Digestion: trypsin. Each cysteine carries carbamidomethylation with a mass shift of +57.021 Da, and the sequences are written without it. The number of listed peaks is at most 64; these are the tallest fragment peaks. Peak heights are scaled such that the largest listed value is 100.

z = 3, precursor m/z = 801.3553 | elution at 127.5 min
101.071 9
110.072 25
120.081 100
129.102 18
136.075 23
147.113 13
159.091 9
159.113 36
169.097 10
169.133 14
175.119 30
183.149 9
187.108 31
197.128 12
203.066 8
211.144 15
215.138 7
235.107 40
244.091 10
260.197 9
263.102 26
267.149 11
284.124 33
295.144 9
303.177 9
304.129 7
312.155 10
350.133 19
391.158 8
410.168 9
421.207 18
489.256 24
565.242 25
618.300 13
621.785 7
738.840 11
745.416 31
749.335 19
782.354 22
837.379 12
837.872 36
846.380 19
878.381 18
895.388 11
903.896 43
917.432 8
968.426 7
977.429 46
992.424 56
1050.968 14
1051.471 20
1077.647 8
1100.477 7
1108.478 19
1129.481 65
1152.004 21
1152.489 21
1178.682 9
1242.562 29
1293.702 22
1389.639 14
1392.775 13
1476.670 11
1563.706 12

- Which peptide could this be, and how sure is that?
  VSDFFDQSSFLHNEMEWQR
Confidence in the match: 99%

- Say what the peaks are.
  101.071 -> Q immonium; 110.072 -> H immonium; 120.081 -> F immonium; 159.091 -> W immonium; 159.113 -> a2; 169.097 -> b2-18; 175.119 -> y1; 187.108 -> b2; 203.066 -> int. SD; 235.107 -> int. SF; 244.091 -> int. DQ; 263.102 -> int. DF; 267.149 -> int. FF-28; 284.124 -> b3-18; 295.144 -> int. FF; 303.177 -> y2; 350.133 -> int. SDF; 391.158 -> int. FDQ; 410.168 -> int. DFF; 489.256 -> y3; 565.242 -> y8^2; 618.300 -> y4; 621.785 -> y9^2; 738.840 -> y11^2; 749.335 -> y5; 782.354 -> y12^2; 837.379 -> y13-18^2; 837.872 -> y13-17^2; 846.380 -> y13^2; 878.381 -> y6; 895.388 -> y14-17^2; 903.896 -> y14^2; 968.426 -> y15-18^2; 977.429 -> y15^2; 992.424 -> y7; 1050.968 -> y16^2; 1051.471 -> y16^2 13C; 1108.478 -> y17^2; 1129.481 -> y8; 1152.004 -> y18^2; 1242.562 -> y9; 1389.639 -> y10; 1476.670 -> y11; 1563.706 -> y12
Further peaks fit a co-eluting peptide: IPVDTYNNILTVLK (2+, m/z 801.96): 147.113 -> y1; 211.144 -> b2; 260.197 -> y2; 917.432 -> b8; 1178.682 -> y10; 1293.702 -> y11; 1392.775 -> y12